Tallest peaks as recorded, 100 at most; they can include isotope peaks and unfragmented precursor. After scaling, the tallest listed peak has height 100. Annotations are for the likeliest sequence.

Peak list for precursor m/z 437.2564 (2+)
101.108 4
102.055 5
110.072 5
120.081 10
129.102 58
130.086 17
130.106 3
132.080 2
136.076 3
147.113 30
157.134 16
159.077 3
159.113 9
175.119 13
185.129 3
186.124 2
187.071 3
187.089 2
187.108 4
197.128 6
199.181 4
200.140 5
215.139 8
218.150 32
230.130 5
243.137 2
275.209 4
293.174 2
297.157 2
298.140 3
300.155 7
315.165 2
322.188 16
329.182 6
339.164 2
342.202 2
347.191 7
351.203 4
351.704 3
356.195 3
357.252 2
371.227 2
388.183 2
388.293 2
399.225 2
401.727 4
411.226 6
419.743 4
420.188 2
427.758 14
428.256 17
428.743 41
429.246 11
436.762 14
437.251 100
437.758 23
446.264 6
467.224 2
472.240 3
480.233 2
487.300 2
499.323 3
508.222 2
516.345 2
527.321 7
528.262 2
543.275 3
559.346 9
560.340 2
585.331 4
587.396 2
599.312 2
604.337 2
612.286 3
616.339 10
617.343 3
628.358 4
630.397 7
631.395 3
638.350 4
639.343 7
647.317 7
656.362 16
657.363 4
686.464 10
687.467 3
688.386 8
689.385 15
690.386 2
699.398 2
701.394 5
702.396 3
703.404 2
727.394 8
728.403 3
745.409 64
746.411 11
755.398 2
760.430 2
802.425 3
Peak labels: 101.108 -> a1, 102.055 -> immonium E, 129.102 -> y1-H2O, 130.086 -> y1-NH3, 130.106 -> y1-H2O iso1, 147.113 -> y1, 159.077 -> int GE-CO, 186.124 -> b2, 187.071 -> int GE, 200.140 -> y2-H2O, 215.139 -> int EL-CO, 218.150 -> y2, 243.137 -> int EL, 297.157 -> b3-H2O, 298.140 -> b3-NH3, 300.155 -> int GEL, 315.165 -> b3, 329.182 -> y3-H2O, 342.202 -> int ELV, 347.191 -> y3, 399.225 -> int GELV, 411.226 -> b4-NH3, 428.256 -> b4, 428.743 -> parent-NH3^2+, 429.246 -> parent-NH3^2+ iso1, 446.264 -> y4, 499.323 -> a5, 527.321 -> b5, 559.346 -> y5, 638.350 -> b6-H2O, 639.343 -> b6-NH3, 656.362 -> b6, 657.363 -> b6 iso1, 688.386 -> y6, 727.394 -> b7, 728.403 -> b7 iso1, 745.409 -> y7, 746.411 -> y7 iso1
Candidates:
  KGELVEAK, probability 99%
PTMs: none | Elemental formula: C38H68N10O13 | Calculated mass: 872.4967 Da | Precursor mass error: +1.7 ppm | Matched intensity: 51% | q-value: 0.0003 | Protein: DUF1573 domain-containing protein (Celly_0580, F0RAM2) | Termini: one end was not made by the enzyme

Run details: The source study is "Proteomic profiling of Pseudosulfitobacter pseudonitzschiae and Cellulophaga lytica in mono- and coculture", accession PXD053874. The study's record names Cellulophaga lytica and Pseudosulfitobacter pseudonitzschiae. The sample: material: cells from agar colonies; medium: RMAR agar (1.2% agar). Proteolysis: trypsin. Acquisition: HCD on Orbitrap Exploris 480.